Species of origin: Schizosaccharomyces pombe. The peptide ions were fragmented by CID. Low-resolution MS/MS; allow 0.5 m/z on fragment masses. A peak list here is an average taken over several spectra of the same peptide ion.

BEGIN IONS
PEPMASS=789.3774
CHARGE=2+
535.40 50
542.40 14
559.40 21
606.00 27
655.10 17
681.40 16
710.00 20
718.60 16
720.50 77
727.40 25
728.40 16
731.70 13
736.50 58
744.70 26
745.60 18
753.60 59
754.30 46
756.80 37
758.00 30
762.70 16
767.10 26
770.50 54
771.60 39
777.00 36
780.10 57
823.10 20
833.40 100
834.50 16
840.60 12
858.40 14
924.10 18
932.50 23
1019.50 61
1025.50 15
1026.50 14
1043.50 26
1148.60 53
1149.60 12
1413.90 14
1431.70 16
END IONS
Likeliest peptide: TDNVESVLNAC(cam)VEK
Chance of being right: 99%
Also possible: -
Mods: carbamidomethylation on C11; Formula: C64H108N18O26S; Explained intensity: 49%; Stretches of unproven order: T1-D2, N3-V4, N9-A10, C11-E13
Ions assigned: y7 (833.40) | y6 (720.50) | y9 (1019.50) | prec-H2O^2 (780.10) | y10 (1148.60) | y4 (535.40) | b10 (1043.50) | b7-H2O (727.40) | y8 (932.50) | b5 (559.40) | b13 (1431.70) | y12^2 (681.40) | y7+i (834.50) | b10-H2O (1025.50) | b5-NH3 (542.40) | b8 (858.40) | y10+i (1149.60)